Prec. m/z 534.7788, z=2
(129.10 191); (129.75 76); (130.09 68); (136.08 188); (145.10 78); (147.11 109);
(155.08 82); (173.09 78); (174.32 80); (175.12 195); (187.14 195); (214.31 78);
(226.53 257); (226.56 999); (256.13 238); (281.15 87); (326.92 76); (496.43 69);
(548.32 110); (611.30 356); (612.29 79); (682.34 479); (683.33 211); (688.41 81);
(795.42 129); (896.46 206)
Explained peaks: 175.12 y1; 611.30 y5; 682.34 y6; 795.42 y7; 896.46 y8; 173.09 b2; 155.08 b2-H2O; 256.13 b3-H2O; 145.10 a2; 136.08 Imm-Y
First choice: ATTLAAMAYR
Reliability: confident
Elemental formula: C46H77N13O14S
Calculated monoisotopic mass: 1067.5434 Da
Mass error: -0.3 ppm
Backbone bonds with an ion: 5 of 9
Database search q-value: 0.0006

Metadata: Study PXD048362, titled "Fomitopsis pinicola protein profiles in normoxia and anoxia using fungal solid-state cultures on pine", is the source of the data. organism=Fomitopsis pinicola. Enzyme: trypsin. For these measurements the instrument was Orbitrap Exploris 480.